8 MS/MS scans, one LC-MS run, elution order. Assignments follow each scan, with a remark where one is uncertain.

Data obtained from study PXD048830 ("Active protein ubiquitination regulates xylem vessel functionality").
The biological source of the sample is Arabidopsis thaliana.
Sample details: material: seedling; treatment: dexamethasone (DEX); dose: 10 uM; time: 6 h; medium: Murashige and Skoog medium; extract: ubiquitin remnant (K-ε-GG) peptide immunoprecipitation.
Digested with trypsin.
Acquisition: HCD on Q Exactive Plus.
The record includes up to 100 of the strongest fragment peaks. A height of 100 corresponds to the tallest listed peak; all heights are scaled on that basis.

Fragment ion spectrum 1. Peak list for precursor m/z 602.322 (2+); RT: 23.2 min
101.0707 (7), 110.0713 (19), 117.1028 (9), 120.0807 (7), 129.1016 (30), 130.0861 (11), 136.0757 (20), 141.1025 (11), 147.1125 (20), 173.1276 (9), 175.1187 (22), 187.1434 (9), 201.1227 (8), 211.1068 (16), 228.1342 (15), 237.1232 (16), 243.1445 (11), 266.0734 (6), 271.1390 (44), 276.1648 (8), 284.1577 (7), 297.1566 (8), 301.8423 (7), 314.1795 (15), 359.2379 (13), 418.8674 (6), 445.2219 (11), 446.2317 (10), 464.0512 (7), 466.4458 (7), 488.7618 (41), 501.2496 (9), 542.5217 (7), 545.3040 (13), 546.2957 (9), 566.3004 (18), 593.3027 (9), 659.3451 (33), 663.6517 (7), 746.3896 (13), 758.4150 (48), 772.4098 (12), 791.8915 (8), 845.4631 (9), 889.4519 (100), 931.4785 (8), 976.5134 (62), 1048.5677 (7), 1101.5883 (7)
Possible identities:
* AK[GG]MVNADLAR selected as M+1: 0.99
Peak annotations: y1 at 175.1187 | y3 at 359.2379 | y5 at 545.3040 | y6 at 659.3451 | y7 at 758.4150 | y8 at 889.4519 | y9^2 at 566.3004 | b2 at 314.1795 | b3 at 445.2219 | b2-NH3 at 297.1566 | p-NH3^2 at 593.3027

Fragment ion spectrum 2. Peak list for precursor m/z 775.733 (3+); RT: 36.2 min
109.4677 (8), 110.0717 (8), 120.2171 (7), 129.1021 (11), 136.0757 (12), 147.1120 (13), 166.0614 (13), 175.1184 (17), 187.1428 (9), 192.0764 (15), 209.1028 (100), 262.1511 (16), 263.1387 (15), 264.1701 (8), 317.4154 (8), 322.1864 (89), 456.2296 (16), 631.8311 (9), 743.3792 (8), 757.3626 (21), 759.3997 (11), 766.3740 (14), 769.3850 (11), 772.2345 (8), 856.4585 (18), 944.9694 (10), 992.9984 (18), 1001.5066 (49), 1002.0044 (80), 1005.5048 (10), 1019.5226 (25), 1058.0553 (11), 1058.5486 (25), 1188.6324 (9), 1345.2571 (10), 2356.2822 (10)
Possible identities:
* AHLPTSVNANGK[GG]YTSLVGHSR selected as M+2: 0.40
* AHLPTSVNAN[Deamidated]GK[GG]YTSLVGHSR selected as M+1: 0.40
* AHLPTSVN[Deamidated]ANGK[GG]YTSLVGHSR selected as M+1: 0.10
Peak annotations for the leading candidate: y1 at 175.1184 | y2 at 262.1511 | y4 at 456.2296 | y8 at 856.4585 | y9 at 1019.5226 | y18^2 at 1001.5066 | y19^2 at 1058.0553 | b2 at 209.1028 | b3 at 322.1864 | b10 at 1005.5048 | y13-H2O^2 at 743.3792 | y18-NH3^2 at 992.9984 | p-NH3^3 at 769.3850 | imm(H) at 110.0717 | imm(Y) at 136.0757 | y18^2 M+1 at 1002.0044 | y19^2 M+1 at 1058.5486

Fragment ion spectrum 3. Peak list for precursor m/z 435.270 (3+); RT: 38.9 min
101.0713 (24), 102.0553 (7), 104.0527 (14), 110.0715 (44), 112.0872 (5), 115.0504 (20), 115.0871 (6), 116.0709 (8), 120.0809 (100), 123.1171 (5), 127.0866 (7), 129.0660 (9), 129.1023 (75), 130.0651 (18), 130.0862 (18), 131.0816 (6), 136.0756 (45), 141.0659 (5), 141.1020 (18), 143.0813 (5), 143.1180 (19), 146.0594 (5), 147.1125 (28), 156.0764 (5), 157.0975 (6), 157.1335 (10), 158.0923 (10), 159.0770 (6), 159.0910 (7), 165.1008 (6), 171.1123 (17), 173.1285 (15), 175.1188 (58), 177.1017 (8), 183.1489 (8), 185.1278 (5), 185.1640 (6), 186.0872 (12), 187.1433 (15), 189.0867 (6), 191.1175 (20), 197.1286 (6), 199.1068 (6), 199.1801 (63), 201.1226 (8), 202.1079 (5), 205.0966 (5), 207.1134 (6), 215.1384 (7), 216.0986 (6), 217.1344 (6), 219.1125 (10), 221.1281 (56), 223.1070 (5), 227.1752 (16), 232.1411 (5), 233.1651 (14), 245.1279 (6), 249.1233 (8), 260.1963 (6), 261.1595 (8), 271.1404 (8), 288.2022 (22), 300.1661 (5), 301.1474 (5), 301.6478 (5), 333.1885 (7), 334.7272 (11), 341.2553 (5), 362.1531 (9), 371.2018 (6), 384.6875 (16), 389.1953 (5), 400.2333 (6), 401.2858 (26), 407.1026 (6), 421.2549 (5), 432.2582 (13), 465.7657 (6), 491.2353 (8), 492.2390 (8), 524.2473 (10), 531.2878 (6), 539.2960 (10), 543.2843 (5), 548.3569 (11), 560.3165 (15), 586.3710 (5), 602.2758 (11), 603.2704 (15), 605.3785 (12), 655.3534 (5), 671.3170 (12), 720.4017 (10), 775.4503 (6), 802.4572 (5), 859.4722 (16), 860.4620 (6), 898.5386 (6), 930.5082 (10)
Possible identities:
* KLVK[GG]DGFIIR selected as M+1: 0.95
Peak annotations: y1 at 175.1188 | y2 at 288.2022 | y3 at 401.2858 | y4 at 548.3569 | y5 at 605.3785 | y6 at 720.4017 | b3 at 341.2553 | y1-NH3 at 158.0923 | imm(R-NH3) at 112.0872 | imm(F) at 120.0809

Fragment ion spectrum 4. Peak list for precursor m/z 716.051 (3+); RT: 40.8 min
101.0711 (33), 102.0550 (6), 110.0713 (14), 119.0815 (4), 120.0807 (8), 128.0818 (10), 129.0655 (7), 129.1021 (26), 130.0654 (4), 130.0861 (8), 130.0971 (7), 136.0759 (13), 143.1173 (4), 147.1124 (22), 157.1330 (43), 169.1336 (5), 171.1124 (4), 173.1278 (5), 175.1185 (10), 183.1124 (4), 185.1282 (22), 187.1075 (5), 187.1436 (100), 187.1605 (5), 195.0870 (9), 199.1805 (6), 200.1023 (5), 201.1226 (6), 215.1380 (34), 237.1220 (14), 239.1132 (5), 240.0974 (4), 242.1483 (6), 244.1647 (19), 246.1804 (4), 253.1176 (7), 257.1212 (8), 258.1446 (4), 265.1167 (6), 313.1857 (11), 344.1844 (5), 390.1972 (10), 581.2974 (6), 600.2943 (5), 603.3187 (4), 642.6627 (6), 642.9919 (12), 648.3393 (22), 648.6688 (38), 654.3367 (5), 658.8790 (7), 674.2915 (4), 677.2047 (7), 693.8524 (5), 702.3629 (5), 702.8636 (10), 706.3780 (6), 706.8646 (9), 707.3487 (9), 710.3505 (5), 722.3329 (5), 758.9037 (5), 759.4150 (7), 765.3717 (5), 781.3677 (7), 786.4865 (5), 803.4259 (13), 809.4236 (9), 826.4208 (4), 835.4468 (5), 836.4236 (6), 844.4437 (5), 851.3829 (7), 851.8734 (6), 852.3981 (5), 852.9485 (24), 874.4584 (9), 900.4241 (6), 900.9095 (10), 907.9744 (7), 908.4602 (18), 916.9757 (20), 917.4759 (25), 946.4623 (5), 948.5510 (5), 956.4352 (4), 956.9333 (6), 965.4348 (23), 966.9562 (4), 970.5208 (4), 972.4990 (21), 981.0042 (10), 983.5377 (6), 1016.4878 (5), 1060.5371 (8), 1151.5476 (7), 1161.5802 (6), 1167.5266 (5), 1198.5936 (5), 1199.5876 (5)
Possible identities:
* ALQQSTLK[GG]TWAGKEENVK selected as M+1: 0.99
Peak annotations: y1 at 147.1124 | y2 at 246.1804 | y7 at 803.4259 | y8 at 874.4584 | y9 at 1060.5371 | y10 at 1161.5802 | y10^2 at 581.2974 | y11^2 at 702.3629 | y12^2 at 758.9037 | y13^2 at 809.4236 | y14^2 at 852.9485 | y15^2 at 916.9757 | y16^2 at 981.0042 | y16^3 at 654.3367 | b2 at 185.1282 | b3 at 313.1857 | y1-H2O at 129.1021 | y1-NH3 at 130.0861 | y5-H2O at 600.2943 | y11-NH3^2 at 693.8524 | y15-H2O^2 at 907.9744 | y15-NH3^2 at 908.4602 | y16-NH3^2 at 972.4990 | a2 at 157.1330 | imm(Q) at 101.0711 | imm(E) at 102.0550 | y11^2 M+1 at 702.8636 | y15^2 M+1 at 917.4759

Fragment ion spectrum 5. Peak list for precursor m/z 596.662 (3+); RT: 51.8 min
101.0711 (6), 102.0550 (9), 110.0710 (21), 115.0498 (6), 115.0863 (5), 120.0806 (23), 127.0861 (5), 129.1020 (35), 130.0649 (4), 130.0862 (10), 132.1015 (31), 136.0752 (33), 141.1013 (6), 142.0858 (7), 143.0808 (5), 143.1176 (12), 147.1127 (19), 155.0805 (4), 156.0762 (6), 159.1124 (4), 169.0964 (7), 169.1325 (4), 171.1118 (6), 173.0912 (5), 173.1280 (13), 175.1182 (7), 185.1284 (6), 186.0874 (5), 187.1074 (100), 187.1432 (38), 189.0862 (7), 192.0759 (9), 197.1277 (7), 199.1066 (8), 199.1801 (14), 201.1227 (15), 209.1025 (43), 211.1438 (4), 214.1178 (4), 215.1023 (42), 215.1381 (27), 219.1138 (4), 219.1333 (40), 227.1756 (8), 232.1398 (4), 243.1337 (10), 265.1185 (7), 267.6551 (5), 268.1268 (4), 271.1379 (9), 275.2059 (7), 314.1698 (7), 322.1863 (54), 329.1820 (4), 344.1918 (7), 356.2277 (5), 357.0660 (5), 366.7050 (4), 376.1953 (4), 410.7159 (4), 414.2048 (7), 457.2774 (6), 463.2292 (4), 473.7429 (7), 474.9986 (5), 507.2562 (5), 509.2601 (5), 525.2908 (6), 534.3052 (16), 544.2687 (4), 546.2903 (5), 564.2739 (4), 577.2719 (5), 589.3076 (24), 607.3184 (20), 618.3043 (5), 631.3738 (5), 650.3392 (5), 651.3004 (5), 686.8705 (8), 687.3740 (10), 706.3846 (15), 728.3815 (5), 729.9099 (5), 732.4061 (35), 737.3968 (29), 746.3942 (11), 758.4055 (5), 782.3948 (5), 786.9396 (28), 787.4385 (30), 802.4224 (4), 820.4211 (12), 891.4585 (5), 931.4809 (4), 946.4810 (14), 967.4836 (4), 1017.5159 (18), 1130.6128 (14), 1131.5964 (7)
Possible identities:
* DVVTK[GG]LAAEDENIKK selected as M+1: 0.90
Peak annotations: y1 at 147.1127 | y2 at 275.2059 | y5 at 631.3738 | y6 at 746.3942 | y8 at 946.4810 | y8^2 at 473.7429 | y9 at 1017.5159 | y9^2 at 509.2601 | y10 at 1130.6128 | y11^2 at 686.8705 | y12^2 at 737.3968 | y13^2 at 786.9396 | b2 at 215.1023 | b3 at 314.1698 | b5^2 at 329.1820 | y1-H2O at 129.1020 | y1-NH3 at 130.0862 | y6-H2O at 728.3815 | a2 at 187.1074 | int. NIK at 356.2277 | int. TK[GG]L at 457.2774 | imm(E) at 102.0550 | y11^2 M+1 at 687.3740 | y13^2 M+1 at 787.4385

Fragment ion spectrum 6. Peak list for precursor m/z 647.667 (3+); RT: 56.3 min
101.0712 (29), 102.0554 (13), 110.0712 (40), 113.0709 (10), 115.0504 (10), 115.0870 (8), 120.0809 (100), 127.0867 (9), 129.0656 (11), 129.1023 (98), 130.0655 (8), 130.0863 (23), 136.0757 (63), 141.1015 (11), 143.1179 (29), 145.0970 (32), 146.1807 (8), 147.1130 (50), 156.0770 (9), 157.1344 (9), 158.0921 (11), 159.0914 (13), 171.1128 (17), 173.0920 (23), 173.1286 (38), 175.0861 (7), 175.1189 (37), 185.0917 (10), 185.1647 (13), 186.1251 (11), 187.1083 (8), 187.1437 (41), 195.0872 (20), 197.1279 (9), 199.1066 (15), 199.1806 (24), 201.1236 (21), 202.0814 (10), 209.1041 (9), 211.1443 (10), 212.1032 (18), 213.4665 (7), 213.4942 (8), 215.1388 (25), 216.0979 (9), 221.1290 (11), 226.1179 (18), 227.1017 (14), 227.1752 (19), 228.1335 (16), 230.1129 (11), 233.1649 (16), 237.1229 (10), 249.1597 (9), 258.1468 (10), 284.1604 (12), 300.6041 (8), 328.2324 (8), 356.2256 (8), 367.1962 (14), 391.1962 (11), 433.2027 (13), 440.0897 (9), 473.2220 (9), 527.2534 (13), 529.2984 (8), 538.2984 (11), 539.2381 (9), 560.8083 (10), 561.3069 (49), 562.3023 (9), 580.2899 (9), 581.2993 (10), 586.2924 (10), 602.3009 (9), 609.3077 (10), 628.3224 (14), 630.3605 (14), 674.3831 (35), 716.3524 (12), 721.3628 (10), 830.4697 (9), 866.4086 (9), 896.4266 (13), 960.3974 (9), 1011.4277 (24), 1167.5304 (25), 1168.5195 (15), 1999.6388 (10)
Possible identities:
* KDFGLIVGVDDK[GG]GDGYK selected as M+1: 0.99
Peak annotations: y1 at 147.1130 | y3 at 367.1962 | y5 at 539.2381 | y7 at 896.4266 | y8 at 1011.4277 | y10 at 1167.5304 | b3 at 391.1962 | b5 at 561.3069 | b6 at 674.3831 | b8 at 830.4697 | y1-H2O at 129.1023 | y1-NH3 at 130.0863 | b2-H2O at 226.1179 | b2-NH3 at 227.1017 | b4-NH3^2 at 216.0979 | b13-NH3^2 at 721.3628 | imm(F) at 120.0809 | imm(Y) at 136.0757

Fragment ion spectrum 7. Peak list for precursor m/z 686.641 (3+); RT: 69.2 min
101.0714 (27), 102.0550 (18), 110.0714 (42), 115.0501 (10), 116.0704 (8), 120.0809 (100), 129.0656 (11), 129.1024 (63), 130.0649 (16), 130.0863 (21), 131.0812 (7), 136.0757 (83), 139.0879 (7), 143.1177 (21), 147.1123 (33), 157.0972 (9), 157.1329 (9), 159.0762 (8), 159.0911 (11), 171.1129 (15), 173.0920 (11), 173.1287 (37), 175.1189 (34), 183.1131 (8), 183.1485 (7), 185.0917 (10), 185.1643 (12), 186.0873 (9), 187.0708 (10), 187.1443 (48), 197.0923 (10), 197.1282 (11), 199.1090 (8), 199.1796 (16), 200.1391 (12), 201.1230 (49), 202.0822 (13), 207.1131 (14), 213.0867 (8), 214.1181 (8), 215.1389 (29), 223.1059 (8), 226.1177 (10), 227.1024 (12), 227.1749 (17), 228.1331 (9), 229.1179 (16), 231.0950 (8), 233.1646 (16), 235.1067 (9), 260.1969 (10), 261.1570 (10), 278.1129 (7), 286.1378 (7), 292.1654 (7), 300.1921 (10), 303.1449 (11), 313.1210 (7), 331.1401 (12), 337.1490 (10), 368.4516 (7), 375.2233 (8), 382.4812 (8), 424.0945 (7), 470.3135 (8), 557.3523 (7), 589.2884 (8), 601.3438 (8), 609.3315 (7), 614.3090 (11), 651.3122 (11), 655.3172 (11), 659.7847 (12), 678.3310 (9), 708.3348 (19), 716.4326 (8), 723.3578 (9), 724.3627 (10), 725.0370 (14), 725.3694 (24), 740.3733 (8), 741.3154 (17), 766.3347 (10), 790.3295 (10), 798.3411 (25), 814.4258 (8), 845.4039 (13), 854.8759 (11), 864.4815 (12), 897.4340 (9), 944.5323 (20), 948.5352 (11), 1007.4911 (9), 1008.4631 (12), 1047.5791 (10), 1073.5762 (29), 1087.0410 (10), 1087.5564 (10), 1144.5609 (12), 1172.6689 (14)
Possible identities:
* GGSFINYYM[Oxidation]YHGGTNFGR selected as M+1: 0.98
Peak annotations: y1 at 175.1189 | y7 at 708.3348 | y8 at 845.4039 | y9 at 1008.4631 | y11^2 at 659.7847 | y12^2 at 741.3154 | y13^2 at 798.3411 | y14^2 at 854.8759 | b2 at 115.0501 | b3 at 202.0822 | y13-CH4SO^2 at 766.3347 | b4-H2O at 331.1401 | imm(H) at 110.0714 | imm(F) at 120.0809 | imm(Y) at 136.0757

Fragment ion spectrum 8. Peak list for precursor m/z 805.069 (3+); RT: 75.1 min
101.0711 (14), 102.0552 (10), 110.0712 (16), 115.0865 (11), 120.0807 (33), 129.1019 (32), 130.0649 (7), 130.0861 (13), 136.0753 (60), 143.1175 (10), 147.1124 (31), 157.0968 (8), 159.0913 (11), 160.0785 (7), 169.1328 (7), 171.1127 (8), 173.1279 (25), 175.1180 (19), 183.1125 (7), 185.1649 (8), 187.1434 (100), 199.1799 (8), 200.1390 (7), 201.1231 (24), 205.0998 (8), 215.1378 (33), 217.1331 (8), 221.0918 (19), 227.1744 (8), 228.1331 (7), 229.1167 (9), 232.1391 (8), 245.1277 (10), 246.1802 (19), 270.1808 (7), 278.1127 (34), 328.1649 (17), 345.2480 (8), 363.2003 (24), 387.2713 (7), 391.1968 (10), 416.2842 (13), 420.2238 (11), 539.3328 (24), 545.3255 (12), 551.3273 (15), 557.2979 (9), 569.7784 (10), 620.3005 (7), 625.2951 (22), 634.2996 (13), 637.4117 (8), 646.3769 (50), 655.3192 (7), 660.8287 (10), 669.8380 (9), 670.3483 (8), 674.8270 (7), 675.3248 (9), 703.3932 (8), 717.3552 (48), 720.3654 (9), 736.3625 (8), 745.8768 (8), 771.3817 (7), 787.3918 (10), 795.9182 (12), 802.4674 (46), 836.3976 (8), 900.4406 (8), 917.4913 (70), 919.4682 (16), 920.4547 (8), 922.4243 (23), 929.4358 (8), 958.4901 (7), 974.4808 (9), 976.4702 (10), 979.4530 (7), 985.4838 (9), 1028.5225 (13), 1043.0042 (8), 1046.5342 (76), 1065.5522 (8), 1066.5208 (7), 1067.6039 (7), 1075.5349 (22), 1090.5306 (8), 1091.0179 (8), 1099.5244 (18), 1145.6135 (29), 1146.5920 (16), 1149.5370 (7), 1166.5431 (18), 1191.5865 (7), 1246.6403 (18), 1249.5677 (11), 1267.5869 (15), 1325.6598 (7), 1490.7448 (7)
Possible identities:
* YGGLSK[GG]DSPFTVEDGVTEAVVK selected as M+1: 0.99
Peak annotations: y1 at 147.1124 | y2 at 246.1802 | y3 at 345.2480 | y3^2 at 173.1279 | y4 at 416.2842 | y5 at 545.3255 | y6 at 646.3769 | y8 at 802.4674 | y9 at 917.4913 | y10 at 1046.5342 | y12 at 1246.6403 | b2 at 221.0918 | b3 at 278.1127 | b4 at 391.1968 | b6 at 720.3654 | b8 at 922.4243 | b10 at 1166.5431 | b11 at 1267.5869 | b11^2 at 634.2996 | y1-H2O at 129.1019 | y1-NH3 at 130.0861 | y10-H2O at 1028.5225 | b11-H2O^2 at 625.2951 | b12-H2O^2 at 674.8270 | b12-NH3^2 at 675.3248 | a4 at 363.2003 | int. GL-CO at 143.1175 | int. GV at 157.0968 | int. GL at 171.1127 | int. LS-H2O at 183.1125 | int. LS at 201.1231 | int. PF-CO at 217.1331 | int. GGL at 228.1331 | int. VE at 229.1167 | int. PF at 245.1277 | int. AVV at 270.1808 | imm(E) at 102.0552 | imm(F) at 120.0807 | imm(Y) at 136.0753